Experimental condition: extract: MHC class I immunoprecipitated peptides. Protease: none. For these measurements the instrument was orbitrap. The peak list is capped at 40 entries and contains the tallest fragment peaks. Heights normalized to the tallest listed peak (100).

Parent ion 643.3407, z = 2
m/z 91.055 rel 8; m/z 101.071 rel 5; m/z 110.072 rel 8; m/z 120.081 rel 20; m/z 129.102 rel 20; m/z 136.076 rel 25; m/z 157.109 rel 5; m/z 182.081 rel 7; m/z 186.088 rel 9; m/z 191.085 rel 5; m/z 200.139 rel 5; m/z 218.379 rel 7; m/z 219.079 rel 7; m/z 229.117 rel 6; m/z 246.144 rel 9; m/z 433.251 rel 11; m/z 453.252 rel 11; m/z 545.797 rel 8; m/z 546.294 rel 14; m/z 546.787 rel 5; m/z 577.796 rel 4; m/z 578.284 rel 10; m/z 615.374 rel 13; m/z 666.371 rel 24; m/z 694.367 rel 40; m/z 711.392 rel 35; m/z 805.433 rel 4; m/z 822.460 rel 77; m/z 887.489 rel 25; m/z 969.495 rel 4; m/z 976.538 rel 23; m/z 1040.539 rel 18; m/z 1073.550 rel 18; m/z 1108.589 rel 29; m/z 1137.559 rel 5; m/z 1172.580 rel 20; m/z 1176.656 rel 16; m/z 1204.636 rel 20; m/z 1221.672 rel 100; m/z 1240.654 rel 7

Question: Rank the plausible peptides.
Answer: RYINFKM[+15.9949]ANL
Confidence in the match: secure, 99%
Not ruled out: none in contention

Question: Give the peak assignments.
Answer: 120.08 -> immonium F, 136.08 -> immonium Y, 229.12 -> y2-NH3, 246.14 -> y2, 433.25 -> b3, 577.80 -> b9++, 666.37 -> a5, 694.37 -> b5, 805.43 -> b6-NH3, 822.46 -> b6, 969.50 -> b7, 976.54 -> b8-CH4SO, 1040.54 -> b8, 1137.56 -> b9-NH3

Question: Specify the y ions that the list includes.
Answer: y2.

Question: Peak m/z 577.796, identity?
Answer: m/z 577.796 is b9++: the first 9 residues (RYINFKMAN), charge 2+.

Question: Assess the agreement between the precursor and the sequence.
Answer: Computed m/z 643.3397, giving +1.5 ppm error.

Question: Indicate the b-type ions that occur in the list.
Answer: b3, b5, b6, b7, b8 and b9.